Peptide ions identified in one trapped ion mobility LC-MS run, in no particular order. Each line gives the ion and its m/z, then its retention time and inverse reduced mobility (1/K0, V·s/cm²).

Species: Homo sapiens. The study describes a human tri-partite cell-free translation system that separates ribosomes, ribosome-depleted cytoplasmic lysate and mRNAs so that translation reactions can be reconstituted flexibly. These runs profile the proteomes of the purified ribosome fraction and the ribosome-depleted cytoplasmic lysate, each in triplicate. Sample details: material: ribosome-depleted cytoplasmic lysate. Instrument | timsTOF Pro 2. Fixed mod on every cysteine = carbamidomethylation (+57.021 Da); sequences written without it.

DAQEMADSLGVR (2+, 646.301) RT 54.3 min; 1/K0 = 0.920
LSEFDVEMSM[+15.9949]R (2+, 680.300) RT 58.3 min; 1/K0 = 0.948
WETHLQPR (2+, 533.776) RT 27.8 min; 1/K0 = 0.868
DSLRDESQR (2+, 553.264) RT 9.7 min; 1/K0 = 0.861
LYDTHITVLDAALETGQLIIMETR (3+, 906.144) RT 105.4 min; 1/K0 = 1.021
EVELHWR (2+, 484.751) RT 41.2 min; 1/K0 = 0.828
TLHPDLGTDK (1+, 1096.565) RT 24.5 min; 1/K0 = 1.215
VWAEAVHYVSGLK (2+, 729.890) RT 66.4 min; 1/K0 = 1.034
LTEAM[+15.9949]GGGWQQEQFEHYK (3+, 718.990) RT 49.0 min; 1/K0 = 0.919
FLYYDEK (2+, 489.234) RT 46.0 min; 1/K0 = 0.832
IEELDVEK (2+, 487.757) RT 36.1 min; 1/K0 = 0.851
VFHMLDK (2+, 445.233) RT 34.0 min; 1/K0 = 0.787
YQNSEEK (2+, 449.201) RT 6.0 min; 1/K0 = 0.798
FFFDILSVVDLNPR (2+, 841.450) RT 105.7 min; 1/K0 = 1.060
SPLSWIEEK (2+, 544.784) RT 70.6 min; 1/K0 = 0.872
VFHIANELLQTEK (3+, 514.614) RT 65.7 min; 1/K0 = 0.777
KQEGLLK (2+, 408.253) RT 12.8 min; 1/K0 = 0.772
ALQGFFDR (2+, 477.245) RT 59.7 min; 1/K0 = 0.809
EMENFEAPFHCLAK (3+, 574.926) RT 68.5 min; 1/K0 = 0.855
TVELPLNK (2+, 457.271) RT 48.3 min; 1/K0 = 0.805
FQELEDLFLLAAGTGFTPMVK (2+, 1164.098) RT 105.6 min; 1/K0 = 1.271
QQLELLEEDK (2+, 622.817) RT 54.4 min; 1/K0 = 0.931
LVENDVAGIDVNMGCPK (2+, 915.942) RT 69.0 min; 1/K0 = 1.102
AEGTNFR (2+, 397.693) RT 13.0 min; 1/K0 = 0.736
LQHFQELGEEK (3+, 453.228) RT 31.9 min; 1/K0 = 0.757
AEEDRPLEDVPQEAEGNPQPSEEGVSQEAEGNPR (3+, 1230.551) RT 53.5 min; 1/K0 = 1.077
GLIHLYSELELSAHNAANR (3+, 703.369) RT 71.5 min; 1/K0 = 0.985
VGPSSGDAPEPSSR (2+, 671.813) RT 19.9 min; 1/K0 = 0.919